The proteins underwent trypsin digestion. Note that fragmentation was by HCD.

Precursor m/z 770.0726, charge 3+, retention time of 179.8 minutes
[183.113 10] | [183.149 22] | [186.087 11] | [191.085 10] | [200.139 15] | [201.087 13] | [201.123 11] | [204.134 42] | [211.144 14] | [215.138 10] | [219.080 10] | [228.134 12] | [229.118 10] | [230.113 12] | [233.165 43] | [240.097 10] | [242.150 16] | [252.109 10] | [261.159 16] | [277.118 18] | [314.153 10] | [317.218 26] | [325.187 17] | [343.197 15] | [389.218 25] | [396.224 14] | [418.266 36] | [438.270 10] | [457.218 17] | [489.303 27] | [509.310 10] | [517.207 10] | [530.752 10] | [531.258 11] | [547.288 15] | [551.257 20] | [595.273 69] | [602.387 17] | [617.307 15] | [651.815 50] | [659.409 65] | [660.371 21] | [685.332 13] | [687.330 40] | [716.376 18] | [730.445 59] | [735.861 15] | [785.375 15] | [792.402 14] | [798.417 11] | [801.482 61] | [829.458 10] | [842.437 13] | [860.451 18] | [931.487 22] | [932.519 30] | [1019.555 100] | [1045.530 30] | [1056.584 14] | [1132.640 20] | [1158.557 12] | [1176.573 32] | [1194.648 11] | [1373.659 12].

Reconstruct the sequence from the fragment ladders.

Precursor m/z 770.0726, charge 3+, neutral mass 2307.196 Da.

y ladder, read from the C-terminal end, beginning with water plus a proton (19.018):
y2 204.134: +185.116 = possibly G + K
y3 317.218: +113.084 = L/I
y4 418.266: +101.048 = T
y5 489.303: +71.037 = A
y6 602.387: +113.084 = L/I
y7 659.409: +57.022 = G
y8 730.445: +71.036 = A
y9 801.482: +71.037 = A
y10 932.519: +131.037 = M
y11 1019.555: +87.036 = S
y12 1132.640: +113.085 = L/I
Gap from the last y ion to MH+: 1175.56 = residues not identified by this step

b series from the N-terminal end, starting value H+ (1.007):
b2 261.159: +260.152 = possibly F + L/I
b3 389.218: +128.059 = Q
b5 547.288: +158.070 = possibly A + S, or G + T
b6 660.371: +113.083 = L/I
b8 860.451: +200.080 = possibly A + E, or C + P
b9 931.487: +71.036 = A
b10 1045.530: +114.043 = N
b11 1176.573: +131.043 = M

From these steps alone: <260.152>Q<158.070>L<200.080>ANMLSMAAGLATL<185.116>. L = Leu or Ile.

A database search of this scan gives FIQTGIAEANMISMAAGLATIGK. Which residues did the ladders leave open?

- FI: calculated 260.152, observed 260.152
- TG: calculated 158.069, observed 158.070
- AE: calculated 200.080, observed 200.080
- GK: calculated 185.116, observed 185.116
Total: 2307.197 Da calculated, 2307.196 Da from the precursor.

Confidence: 0.99
Labelled peaks:
204.134  y2
317.218  y3
418.266  y4
489.303  y5
602.387  y6
659.409  y7
730.445  y8
801.482  y9
932.519  y10
1019.555  y11
1132.640  y12
261.159  b2
389.218  b3
547.288  b5
660.371  b6
860.451  b8
931.487  b9
1045.530  b10
1176.573  b11
201.123  y4-NH3++
716.376  y15-NH3++
842.437  b8-H2O
1158.557  b11-H2O
233.165  a2
186.087  internal-AN
191.085  internal-SM-CO
201.087  internal-AE
215.138  internal-TI
219.080  internal-SM
230.113  internal-QT
242.150  internal-IQ
325.187  internal-IQT-H2O
343.197  internal-IQT